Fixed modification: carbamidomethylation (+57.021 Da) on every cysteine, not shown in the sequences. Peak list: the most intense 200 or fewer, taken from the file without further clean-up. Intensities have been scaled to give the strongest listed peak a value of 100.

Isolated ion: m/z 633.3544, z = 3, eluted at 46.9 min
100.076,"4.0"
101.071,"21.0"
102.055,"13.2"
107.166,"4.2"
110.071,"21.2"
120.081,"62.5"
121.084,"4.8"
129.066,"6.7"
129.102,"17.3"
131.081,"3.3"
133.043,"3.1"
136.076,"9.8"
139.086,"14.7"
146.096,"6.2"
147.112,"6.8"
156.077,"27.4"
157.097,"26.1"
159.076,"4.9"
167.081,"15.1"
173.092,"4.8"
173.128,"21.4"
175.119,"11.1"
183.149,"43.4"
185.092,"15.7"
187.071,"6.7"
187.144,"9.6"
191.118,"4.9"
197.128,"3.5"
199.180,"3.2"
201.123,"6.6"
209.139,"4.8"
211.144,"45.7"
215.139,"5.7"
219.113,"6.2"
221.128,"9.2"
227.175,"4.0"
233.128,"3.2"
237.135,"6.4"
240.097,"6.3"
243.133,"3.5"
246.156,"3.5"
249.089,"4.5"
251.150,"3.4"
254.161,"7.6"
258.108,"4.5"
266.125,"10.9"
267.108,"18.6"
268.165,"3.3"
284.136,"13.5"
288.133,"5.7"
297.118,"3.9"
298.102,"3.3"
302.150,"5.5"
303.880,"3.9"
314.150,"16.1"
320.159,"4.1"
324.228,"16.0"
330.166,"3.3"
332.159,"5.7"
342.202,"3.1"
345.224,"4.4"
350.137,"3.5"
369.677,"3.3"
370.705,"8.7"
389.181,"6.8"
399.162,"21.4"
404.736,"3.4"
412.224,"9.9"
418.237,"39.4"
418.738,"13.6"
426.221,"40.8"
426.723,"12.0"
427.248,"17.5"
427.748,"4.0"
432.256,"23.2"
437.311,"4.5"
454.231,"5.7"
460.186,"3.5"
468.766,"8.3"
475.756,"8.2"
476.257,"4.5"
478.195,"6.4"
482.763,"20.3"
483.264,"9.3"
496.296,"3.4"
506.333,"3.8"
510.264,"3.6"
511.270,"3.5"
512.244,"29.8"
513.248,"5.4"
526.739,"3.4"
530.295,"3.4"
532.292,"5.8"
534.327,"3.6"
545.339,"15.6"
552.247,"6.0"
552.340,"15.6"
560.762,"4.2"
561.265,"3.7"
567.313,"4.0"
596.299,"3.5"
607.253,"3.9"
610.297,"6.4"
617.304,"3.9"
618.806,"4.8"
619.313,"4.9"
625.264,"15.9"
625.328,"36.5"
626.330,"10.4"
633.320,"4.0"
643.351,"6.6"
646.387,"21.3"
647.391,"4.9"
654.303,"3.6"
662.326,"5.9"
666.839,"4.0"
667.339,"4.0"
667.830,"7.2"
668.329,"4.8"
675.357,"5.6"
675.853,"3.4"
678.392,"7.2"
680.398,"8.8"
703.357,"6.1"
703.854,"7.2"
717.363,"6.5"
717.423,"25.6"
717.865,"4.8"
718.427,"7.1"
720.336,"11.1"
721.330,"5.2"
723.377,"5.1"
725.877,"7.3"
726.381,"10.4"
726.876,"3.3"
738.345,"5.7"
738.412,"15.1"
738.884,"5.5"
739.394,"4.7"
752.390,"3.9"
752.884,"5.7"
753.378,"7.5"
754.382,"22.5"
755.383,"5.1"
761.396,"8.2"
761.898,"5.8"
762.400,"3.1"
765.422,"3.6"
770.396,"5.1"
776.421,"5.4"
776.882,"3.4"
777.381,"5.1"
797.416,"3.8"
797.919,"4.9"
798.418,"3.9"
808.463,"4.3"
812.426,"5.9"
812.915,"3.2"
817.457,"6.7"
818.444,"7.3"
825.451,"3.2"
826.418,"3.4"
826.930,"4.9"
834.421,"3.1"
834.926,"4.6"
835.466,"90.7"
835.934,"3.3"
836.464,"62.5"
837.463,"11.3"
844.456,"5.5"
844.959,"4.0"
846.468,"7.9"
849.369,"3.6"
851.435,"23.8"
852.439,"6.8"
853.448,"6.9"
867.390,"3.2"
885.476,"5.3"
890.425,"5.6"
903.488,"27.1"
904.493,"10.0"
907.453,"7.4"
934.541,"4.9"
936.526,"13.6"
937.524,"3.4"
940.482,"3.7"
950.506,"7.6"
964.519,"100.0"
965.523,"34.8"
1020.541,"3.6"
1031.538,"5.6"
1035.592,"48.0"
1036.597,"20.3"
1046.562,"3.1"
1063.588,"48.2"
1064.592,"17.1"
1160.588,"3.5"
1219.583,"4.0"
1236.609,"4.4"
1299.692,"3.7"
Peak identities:
imm(Q)	101.071
imm(H)	110.071
y1	156.077
a2	183.149
b2	211.144
y2-H2O	266.125
y2-NH3	267.108
y2	284.136
int(PLI)	324.228
int(ILD)	342.202
y3	399.162
y7++	418.237
y7++ isotope	418.738
int(PLIL)	437.311
b9++	482.763
b9++ isotope	483.264
y4	512.244
y4 isotope	513.248
b10++	532.292
int(PLILD)	552.340
y10++	567.313
y5	625.328
y5 isotope	626.330
b6	678.392
int(PLILDQ)	680.398
y6	738.412
b7	765.422
y7-H2O	817.457
b8-H2O	818.444
y7	835.466
y7 isotope	836.464
y7 2nd isotope	837.463
y15++	844.456
y15++ isotope	844.959
y8	934.541
a9	936.526
a9 isotope	937.524
b9	964.519
b9 isotope	965.523
a10	1035.592
a10 isotope	1036.597
b10-NH3	1046.562
b10	1063.588
b10 isotope	1064.592
Peptide call: LPPRVDSAQVPLILDQH (prob. 99%)
Modifications: none | Calculated monoisotopic mass: 1897.0421 Da | Error: -0.4 ppm | Intensity explained: 45% | Cleavages seen: 11 of 16 | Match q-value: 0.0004 | Organism: Homo sapiens | Observed mass: 1897.041 Da | Order not fixed by the main ion series: L1-P2, P3-D6, A8-Q9

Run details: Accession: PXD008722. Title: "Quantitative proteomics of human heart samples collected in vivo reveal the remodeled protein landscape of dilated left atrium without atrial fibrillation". Sample source (organism): Homo sapiens. Conditions of this sample: material: right atrium biopsy; clinical group: mitral valve regurgitation; fraction: 9. The protease here was trypsin. Peptides were fragmented with HCD and the spectra were recorded on Q Exactive.